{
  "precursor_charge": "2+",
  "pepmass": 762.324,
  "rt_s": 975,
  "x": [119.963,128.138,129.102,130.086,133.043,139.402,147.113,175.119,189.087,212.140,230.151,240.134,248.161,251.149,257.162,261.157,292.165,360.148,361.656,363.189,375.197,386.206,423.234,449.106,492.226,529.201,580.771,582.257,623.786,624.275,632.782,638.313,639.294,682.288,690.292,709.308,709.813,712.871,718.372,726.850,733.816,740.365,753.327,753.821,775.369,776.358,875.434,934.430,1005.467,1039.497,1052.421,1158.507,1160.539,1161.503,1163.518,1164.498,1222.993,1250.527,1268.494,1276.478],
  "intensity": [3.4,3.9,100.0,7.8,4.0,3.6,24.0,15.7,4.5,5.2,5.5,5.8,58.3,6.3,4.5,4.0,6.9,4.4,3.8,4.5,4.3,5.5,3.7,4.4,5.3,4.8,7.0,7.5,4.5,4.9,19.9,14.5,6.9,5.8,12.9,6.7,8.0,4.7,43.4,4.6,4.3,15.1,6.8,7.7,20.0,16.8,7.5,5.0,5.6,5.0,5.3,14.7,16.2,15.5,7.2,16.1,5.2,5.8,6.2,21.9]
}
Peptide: GSNTC(cam)EVHFEN(deam)TK (prob. 99%)
Formula: C62H94N18O25S
Calculated mass: 1522.6358 Da
Cleavages seen: 10 of 12
Order not fixed by the main ion series: N3-T4, C5-E6
Identified fragments: 147.113 is y1, 248.161 is y2, 363.189 is y3, 492.226 is y4, 639.294 is y5, 776.358 is y6, 875.434 is y7, 1164.498 is y9, 690.292 is y11²⁺, 733.816 is y12²⁺, 360.148 is b4, 1276.478 is b11, 129.102 is y1-H2O, 130.086 is y1-NH3, 230.151 is y2-H2O, 624.275 is y10-H2O²⁺, 753.327 is parent-H2O²⁺, 753.821 is parent-NH3²⁺, 529.201 is int HFEN(deam), 133.043 is C(cam) immonium

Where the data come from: The sample originates from Homo sapiens. The method of fragmentation was HCD.